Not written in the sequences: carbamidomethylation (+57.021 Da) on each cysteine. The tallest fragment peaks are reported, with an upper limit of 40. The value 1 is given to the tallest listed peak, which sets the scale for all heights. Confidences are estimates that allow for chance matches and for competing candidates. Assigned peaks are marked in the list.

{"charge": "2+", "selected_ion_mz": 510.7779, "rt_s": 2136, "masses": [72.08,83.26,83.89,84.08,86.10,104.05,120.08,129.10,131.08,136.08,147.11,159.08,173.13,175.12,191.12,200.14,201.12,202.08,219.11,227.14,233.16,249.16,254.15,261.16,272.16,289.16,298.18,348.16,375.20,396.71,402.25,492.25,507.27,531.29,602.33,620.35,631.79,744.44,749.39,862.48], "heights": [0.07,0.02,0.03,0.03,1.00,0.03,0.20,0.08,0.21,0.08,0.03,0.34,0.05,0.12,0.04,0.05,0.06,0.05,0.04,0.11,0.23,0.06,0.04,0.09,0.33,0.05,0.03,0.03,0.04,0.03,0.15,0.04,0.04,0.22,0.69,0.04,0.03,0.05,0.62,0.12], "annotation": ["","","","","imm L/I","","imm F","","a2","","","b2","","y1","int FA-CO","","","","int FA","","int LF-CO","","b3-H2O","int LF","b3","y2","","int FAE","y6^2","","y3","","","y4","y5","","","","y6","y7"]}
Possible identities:
- SALFAEINR, probability 99%
Mods: none; Formula: C45H73N13O14; Matched intensity: 82%; Source protein: C-CAP/cofactor C-like domain-containing protein (PSYICH_LOCUS6507, A0A9P0CT59); Residues: 207-215; Organism: Psylliodes chrysocephalus; Precursor neutral mass: 1019.541 Da; Order taken from the database: S1-A2

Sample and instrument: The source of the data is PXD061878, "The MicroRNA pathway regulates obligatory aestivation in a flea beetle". Material from Psylliodes chrysocephalus was analysed. The sample: material: whole body, adult females (pool of 4). The protease used was trypsin. MS instrument: Q Exactive | fragmentation: HCD.